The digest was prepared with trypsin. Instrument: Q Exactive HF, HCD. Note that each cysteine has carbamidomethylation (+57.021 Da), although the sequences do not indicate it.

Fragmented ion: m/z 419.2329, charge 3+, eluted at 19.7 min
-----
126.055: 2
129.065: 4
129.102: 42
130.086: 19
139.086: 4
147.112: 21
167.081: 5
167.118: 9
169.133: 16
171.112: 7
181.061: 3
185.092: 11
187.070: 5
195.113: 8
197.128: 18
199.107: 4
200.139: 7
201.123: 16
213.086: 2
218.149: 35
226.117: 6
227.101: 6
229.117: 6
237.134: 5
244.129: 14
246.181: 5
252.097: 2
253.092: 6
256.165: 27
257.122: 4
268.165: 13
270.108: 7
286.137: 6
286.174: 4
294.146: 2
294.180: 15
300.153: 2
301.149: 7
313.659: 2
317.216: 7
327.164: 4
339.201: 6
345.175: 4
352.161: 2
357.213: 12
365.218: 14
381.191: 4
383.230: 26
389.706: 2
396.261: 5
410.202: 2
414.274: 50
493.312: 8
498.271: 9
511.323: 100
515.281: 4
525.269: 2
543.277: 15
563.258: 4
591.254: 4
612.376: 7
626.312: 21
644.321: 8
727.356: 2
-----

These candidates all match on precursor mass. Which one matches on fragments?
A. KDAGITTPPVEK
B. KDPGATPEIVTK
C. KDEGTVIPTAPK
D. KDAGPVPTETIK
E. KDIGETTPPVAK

Final answer: E, KDIGETTPPVAK. Matched ions (b and y): 2 for A, 2 for B, 2 for C, 2 for D and 11 for E.

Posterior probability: 99%
Marked peaks: 147.112 y1+, 218.149 y2+, 317.216 y3+, 414.274 y4+, 511.323 y5+, 256.165 y5++, 612.376 y6+, 244.129 b2+, 357.213 b3+, 543.277 b5+, 644.321 b6+, 129.102 y1-H2O+, 130.086 y1-NH3+, 200.139 y2-H2O+, 201.123 y2-NH3+, 396.261 y4-H2O+, 498.271 y10-NH3++, 226.117 b2-H2O+, 227.101 b2-NH3+, 339.201 b3-H2O+, 199.107 b4-NH3++, 525.269 b5-H2O+, 626.312 b6-H2O+, 313.659 b6-H2O++, 727.356 b7-H2O+, 515.281 a5+, 167.118 PP-CO internal, 169.133 PV-CO internal, 171.112 IG internal, 187.070 GE internal, 195.113 PP internal, 197.128 PV internal, 229.117 DI internal, 268.165 PVA internal, 286.137 DIG internal, 294.180 PPV internal, 300.153 IGE internal, 365.218 PPVA internal